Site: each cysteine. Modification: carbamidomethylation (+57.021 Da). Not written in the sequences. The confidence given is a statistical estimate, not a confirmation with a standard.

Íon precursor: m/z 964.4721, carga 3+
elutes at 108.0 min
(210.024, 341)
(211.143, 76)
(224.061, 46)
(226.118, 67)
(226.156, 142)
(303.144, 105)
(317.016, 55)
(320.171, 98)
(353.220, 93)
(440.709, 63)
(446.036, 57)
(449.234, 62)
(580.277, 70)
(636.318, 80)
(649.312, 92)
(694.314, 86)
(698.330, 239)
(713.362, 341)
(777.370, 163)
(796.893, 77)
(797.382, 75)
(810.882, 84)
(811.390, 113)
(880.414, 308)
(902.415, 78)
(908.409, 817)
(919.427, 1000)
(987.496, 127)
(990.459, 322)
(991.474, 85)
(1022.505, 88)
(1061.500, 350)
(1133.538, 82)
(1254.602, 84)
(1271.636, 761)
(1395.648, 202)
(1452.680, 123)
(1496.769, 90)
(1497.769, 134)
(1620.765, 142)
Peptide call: YRMPTQMPKFDGPAPIAAPQNMNSTK
Confidence: very strong
Alternative assignments: none found
Formula: C126H199N35O37S3
Calculated mass: 2890.3928 Da
Precursor error: +0.6 ppm
Share of listed intensity explained: 82%
Cleavages seen: 14 of 25
Observed mass: 2890.394 Da
Peak assignments: 211.143 -> internal PI | 226.118 -> internal PQ | 226.156 -> internal PK | 303.144 -> b2-NH3 | 320.171 -> b2 | 353.220 -> internal APIA | 449.234 -> y4 | 580.277 -> y5 | 636.318 -> y12++ | 649.312 -> b5 | 694.314 -> y6 | 698.330 -> b11++ | 777.370 -> b6 | 797.382 -> y16-H2O++ | 810.882 -> b14++ | 811.390 -> b14++ 13C | 880.414 -> a7 | 908.409 -> b7 | 919.427 -> y8 | 990.459 -> y9 | 1061.500 -> y10 | 1133.538 -> b9 | 1254.602 -> y12-NH3 | 1271.636 -> y12 | 1395.648 -> b11 | 1452.680 -> b12 | 1496.769 -> y15 | 1497.769 -> y15 13C | 1620.765 -> b14

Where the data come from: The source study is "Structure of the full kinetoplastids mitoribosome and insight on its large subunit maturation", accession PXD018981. Organisms in this study: Leishmania tarentolae and Trypanosoma cruzi cruzi. Cryo-EM study of mitoribosomes purified from the kinetoplastid parasites Leishmania tarentolae and Trypanosoma cruzi. Proteomics of the purified mitoribosome samples identifies their protein composition. The two species are analysed separately, without a treatment comparison. Digestion enzyme: trypsin. Acquisition instrument: Q Exactive.